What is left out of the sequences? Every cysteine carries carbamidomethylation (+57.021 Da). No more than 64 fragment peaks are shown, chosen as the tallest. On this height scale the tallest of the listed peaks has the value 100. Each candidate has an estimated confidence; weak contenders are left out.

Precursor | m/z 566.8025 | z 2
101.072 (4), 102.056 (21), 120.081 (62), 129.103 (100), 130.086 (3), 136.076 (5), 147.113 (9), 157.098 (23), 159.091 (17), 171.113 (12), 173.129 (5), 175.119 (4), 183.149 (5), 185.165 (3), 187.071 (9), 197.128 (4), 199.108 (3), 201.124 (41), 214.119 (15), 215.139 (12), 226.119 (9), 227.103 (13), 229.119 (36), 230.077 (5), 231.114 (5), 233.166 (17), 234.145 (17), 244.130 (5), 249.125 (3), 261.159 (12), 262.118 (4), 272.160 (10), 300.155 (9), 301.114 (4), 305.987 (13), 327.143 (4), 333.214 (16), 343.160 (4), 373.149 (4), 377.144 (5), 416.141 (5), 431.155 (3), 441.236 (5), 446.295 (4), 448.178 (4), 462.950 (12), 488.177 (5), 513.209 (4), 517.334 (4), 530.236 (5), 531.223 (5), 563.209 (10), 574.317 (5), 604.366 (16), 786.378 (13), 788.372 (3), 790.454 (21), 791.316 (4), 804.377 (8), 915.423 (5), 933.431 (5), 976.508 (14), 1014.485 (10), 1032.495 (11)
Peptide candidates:
1. (carb)-LGEWSAIVSK | 85%
2. something else | 15%
Modified residues: carbamylation on the N-terminus; Theoretical neutral mass: 1131.5924 Da; Precursor error: -1.7 ppm; Share of listed intensity explained: 38%; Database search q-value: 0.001; Protein: Ribosomal protein L11 methyltransferase (prmA, Q182D8); Position in protein: 303-312; Protein's organism: Clostridioides difficile; Observed mass: 1131.590 Da; Residues whose order the peaks leave open: none
Assignments: imm E (102.056), a1 (129.103), y1-NH3 (130.086), y1 (147.113), b1 (157.098), imm W (159.091), b2 (214.119), y2 (234.145), internal-SAI (272.160), y3 (333.214), b3 (343.160), internal-GEW (373.149), y4 (446.295), y5 (517.334), y6 (604.366), y9 (976.508)

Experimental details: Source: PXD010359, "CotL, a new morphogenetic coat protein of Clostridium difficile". organism=Clostridioides difficile 630. The digest was prepared with trypsin. The instrument was Q Exactive HF, and the fragmentation method was HCD.